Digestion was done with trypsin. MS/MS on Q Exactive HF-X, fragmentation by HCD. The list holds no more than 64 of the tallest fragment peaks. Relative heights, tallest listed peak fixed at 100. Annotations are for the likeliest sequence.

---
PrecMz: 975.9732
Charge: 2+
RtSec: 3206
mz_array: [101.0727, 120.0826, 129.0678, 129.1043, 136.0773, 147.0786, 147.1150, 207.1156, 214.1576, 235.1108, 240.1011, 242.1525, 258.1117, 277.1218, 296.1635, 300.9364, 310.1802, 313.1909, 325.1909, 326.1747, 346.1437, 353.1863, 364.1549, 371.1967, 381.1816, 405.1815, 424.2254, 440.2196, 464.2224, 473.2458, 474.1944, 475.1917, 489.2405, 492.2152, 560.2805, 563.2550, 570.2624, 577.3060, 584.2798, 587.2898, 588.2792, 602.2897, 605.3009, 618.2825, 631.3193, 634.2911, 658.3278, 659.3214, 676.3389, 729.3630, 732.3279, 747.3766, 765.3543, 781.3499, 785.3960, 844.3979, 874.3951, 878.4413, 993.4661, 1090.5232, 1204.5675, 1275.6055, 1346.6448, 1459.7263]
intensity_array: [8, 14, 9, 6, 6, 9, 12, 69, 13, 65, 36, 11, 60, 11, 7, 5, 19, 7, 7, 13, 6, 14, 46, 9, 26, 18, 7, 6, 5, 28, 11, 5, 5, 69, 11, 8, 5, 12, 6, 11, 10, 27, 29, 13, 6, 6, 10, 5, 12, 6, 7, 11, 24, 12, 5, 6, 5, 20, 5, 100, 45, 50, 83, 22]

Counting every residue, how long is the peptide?
Residues: 16.

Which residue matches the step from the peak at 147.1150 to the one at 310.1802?
The gap comes to 163.0652. The residue that fits is tyrosine (Y), residue mass 163.0633.

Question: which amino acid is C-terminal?
Lysine (K).

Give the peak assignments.
y1 +K	147.1150
y2 +Y	310.1802
y3 +Y	473.2458
y4 +E	602.2897
y5 +Y	765.3543
y6 +L	878.4413
y7 +D	993.4661
y8 +P	1090.5232
y9 +N	1204.5675
y10 +A	1275.6055
y11 +A	1346.6448
y12 +I	1459.7263
b2 +SF	235.1108
b3 +E	364.1549
b4 +Q	492.2152
b5 +I	605.3009
b6 +A	676.3389
b7 +A	747.3766
y1-H2O	129.1043
y4-H2O	584.2798
y13-H2O++	785.3960
b3-H2O	346.1437
b4-NH3	475.1917
b5-H2O	587.2898
b5-NH3	588.2792
b6-H2O	658.3278
b7-H2O	729.3630
b8-NH3	844.3979
a2	207.1156
a4	464.2224
a5	577.3060
int. QI-CO	214.1576
int. EQ-H2O	240.1011
int. QI	242.1525
int. EQ	258.1117
int. FE	277.1218
int. QIA	313.1909
int. PDL	326.1747
int. EQI-H2O	353.1863
int. EQI	371.1967
int. FEQ	405.1815
int. NPDL	440.2196
int. PDLY	489.2405
int. PDLYE	618.2825
int. PDLYEY	781.3499
Q immonium	101.0727
F immonium	120.0826
Y immonium	136.0773

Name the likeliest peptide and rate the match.
SFEQIAANPDLYEYYK
Confidence: 99%